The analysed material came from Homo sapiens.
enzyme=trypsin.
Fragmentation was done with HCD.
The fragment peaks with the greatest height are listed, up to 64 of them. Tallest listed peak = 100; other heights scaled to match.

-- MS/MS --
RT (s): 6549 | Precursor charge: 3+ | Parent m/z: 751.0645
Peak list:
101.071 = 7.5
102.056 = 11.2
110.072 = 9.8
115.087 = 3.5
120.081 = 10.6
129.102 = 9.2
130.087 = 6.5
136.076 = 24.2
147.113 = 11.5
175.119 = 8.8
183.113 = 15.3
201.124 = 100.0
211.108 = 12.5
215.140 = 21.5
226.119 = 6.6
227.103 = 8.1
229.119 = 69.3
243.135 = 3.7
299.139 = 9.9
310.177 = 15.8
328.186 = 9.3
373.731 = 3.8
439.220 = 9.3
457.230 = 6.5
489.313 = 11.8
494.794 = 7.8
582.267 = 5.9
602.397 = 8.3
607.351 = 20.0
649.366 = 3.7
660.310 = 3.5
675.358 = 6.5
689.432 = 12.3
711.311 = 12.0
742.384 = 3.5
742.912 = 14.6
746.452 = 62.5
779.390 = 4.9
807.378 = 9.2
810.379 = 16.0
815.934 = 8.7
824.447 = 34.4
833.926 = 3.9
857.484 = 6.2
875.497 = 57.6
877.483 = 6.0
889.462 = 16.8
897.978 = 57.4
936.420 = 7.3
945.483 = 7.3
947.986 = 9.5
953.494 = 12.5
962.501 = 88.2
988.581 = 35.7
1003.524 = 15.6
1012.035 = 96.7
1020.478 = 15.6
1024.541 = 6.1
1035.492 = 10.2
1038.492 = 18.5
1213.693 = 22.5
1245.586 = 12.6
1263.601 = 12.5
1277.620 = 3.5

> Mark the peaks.
147.11 [y1 +K]; 489.31 [y4 +SRV]; 602.40 [y5 +L]; 689.43 [y6 +S]; 746.45 [y7 +G]; 373.73 [y7++]; 875.50 [y8 +E]; 988.58 [y9 +L]; 494.79 [y9++]; 1213.69 [y11 +PQ]; 607.35 [y11++]; 742.91 [y13++ +RD]; 824.45 [y14++ +Y]; 897.98 [y15++ +F]; 962.50 [y16++ +E]; 1012.04 [y17++ +V]; 229.12 [b2 +EV]; 328.19 [b3 +V]; 457.23 [b4 +E]; 1038.49 [b8]; 1263.60 [b10 +PQ]; 129.10 [y1-H2O]; 130.09 [y1-NH3]; 857.48 [y8-H2O]; 815.93 [y14-NH3++]; 889.46 [y15-NH3++]; 953.49 [y16-H2O++]; 1003.52 [y17-NH3++]; 211.11 [b2-H2O]; 310.18 [b3-H2O]; 439.22 [b4-H2O]; 1020.48 [b8-H2O]; 1245.59 [b10-H2O]; 102.06 [a1]; 201.12 [a2]; 215.14 [internal-LE-CO]; 226.12 [internal-PQ]; 243.14 [internal-LE]; 582.27 [internal-FYRD]; 101.07 [imm(Q)]; 120.08 [imm(F)]; 136.08 [imm(Y)]

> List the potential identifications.
#1 EVVEFYRDPQLEGSLSRVK (99%)